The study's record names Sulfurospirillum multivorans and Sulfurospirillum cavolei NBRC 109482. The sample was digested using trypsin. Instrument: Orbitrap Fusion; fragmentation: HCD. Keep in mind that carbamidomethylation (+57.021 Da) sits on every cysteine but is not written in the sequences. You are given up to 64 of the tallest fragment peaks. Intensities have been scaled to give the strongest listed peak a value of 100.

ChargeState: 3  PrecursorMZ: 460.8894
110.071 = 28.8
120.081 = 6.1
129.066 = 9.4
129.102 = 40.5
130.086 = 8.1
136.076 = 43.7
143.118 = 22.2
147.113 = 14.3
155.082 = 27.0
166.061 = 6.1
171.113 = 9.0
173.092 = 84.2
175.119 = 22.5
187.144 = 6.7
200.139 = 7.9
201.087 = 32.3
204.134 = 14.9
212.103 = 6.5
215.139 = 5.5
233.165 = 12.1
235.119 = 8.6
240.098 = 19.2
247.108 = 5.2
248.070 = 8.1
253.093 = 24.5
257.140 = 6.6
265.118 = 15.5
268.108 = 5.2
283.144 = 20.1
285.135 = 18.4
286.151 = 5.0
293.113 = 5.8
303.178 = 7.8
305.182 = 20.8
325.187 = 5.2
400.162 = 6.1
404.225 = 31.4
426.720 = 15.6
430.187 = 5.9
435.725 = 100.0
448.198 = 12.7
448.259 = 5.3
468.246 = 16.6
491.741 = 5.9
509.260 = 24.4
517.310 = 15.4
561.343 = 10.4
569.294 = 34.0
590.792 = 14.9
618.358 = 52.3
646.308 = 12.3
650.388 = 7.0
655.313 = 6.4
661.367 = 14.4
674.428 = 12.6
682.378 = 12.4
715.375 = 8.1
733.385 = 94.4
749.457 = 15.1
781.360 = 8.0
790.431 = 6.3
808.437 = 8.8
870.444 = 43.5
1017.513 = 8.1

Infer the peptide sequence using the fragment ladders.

Given a precursor m/z of 460.8894 and a charge of 3+, the neutral mass equals 1379.646 Da.

y series, reading in from the C-terminus, initial value water plus a proton (19.018):
y1 175.119: +156.101 = R
y2 303.178: +128.059 = Q
y3 404.225: +101.047 = T
y4 517.310: +113.085 = L/I
y5 618.358: +101.048 = T
y6 733.385: +115.027 = D
y7 870.444: +137.059 = H
y8 1017.513: +147.069 = F
From the final y ion to the full peptide (MH+): 363.14 = residues not identified by this step

What the steps support is [363.14]FHDTLTQR; they leave the rest open. I and L are not distinguished.

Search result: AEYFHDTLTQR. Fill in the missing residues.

363.14 Da is AEY, whose residues add up to 363.143.
The whole peptide comes to 1379.647 Da, against 1379.646 measured.

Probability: 0.99
Peak labels:
| m/z | ion |
|---|---|
| 175.119 | y1 |
| 303.178 | y2 |
| 404.225 | y3 |
| 517.310 | y4 |
| 618.358 | y5 |
| 733.385 | y6 |
| 870.444 | y7 |
| 435.725 | y7(2+) |
| 1017.513 | y8 |
| 509.260 | y8(2+) |
| 590.792 | y9(2+) |
| 655.313 | y10(2+) |
| 201.087 | b2 |
| 286.151 | y2-NH3 |
| 715.375 | y6-H2O |
| 426.720 | y7-H2O(2+) |
| 646.308 | y10-H2O(2+) |
| 173.092 | a2 |
| 187.144 | int. TL-CO |
| 215.139 | int. TL |
| 253.093 | int. HD |
| 257.140 | int. FH-CO |
| 265.118 | int. EY-CO |
| 285.135 | int. FH |
| 293.113 | int. EY |
| 400.162 | int. FHD |
| 448.198 | int. YFH |
| 110.071 | imm(H) |
| 120.081 | imm(F) |
| 136.076 | imm(Y) |